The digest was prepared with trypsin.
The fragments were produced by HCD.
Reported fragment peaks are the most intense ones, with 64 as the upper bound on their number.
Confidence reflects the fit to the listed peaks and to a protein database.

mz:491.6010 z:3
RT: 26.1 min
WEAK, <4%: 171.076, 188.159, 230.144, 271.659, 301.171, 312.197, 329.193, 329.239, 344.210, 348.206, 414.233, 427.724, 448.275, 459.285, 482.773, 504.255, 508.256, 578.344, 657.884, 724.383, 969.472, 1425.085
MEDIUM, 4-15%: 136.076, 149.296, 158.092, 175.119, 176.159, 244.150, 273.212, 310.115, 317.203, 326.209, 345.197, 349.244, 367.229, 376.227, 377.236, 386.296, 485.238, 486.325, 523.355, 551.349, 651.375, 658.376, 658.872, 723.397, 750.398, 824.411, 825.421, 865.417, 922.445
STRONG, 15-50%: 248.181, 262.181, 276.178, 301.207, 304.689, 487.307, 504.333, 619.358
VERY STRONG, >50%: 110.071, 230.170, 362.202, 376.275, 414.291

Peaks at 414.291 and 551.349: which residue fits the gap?
The separation is 137.058, consistent with histidine (H) at residue mass 137.059.

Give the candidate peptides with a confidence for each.
(tmt)-ALHGDMDQK(tmt)
Reliability: confident

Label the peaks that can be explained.
m/z 110.07: imm. H
m/z 230.17: whole tag
m/z 273.21: a1
m/z 276.18: b3++
m/z 301.21: b1
m/z 304.69: b4++
m/z 310.12: internal HGD
m/z 362.20: b5++
m/z 376.28: y1
m/z 386.30: a2
m/z 414.29: b2
m/z 427.72: b6++
m/z 485.24: b7++
m/z 486.33: y2-H2O
m/z 487.31: y2-NH3
m/z 504.33: y2
m/z 523.36: a3
m/z 551.35: b3
m/z 619.36: y3
m/z 723.40: b5
m/z 750.40: y4
m/z 922.45: y6
m/z 969.47: b7

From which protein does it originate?
Eukaryotic initiation factor 4A-II (EIF4A2, Q14240, Homo sapiens), residues 302 to 310 (not unique: other genes encoding it, 1).

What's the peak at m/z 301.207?
Ion b1 is the peak at m/z 301.207: the first residue (A), charge 1+.